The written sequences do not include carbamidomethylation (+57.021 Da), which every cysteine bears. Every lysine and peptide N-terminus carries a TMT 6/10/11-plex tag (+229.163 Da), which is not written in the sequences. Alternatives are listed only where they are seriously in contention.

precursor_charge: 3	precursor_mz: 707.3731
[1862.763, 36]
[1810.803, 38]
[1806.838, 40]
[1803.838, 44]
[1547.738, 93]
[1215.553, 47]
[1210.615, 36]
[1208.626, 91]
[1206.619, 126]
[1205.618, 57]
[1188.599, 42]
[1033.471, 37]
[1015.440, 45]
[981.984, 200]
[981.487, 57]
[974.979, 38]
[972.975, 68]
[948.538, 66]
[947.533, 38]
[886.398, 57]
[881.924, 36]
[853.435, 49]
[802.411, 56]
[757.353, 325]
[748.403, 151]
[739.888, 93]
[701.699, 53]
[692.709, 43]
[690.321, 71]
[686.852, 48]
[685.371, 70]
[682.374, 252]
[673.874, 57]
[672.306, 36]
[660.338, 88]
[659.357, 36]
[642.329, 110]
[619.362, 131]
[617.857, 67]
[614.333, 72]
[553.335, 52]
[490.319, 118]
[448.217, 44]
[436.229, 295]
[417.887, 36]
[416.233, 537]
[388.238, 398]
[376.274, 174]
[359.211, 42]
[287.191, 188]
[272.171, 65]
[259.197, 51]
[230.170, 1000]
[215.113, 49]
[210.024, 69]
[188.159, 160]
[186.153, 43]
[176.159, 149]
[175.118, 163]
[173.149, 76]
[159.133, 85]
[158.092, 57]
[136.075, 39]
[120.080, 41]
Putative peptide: GEPEN(deam)EEKEENK
Estimated confidence: 0.99
Formula: C81[13C]12H149N18[15N]3O34; Precursor error: +4.0 ppm; Share of listed intensity explained: 56%; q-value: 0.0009; Measured neutral mass: 2119.097 Da; Stretches of unproven order: P3-E4
Fragment matches: 376.274 y1, 490.319 y2, 619.362 y3, 748.403 y4, 553.335 y5²⁺, 617.857 y6²⁺, 682.374 y7²⁺, 739.888 y8²⁺, 287.191 b1, 416.233 b2, 642.329 b4, 757.353 b5, 886.398 b6, 1015.440 b7, 686.852 b8²⁺, 259.197 a1, 388.238 a2, 614.333 a4, 701.699 p-NH3³⁺, 230.170 whole tag

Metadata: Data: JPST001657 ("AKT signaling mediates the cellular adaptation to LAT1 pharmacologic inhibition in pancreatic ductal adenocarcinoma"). The specimen is from Homo sapiens. The protease used was trypsin. Which instrument? Q Exactive.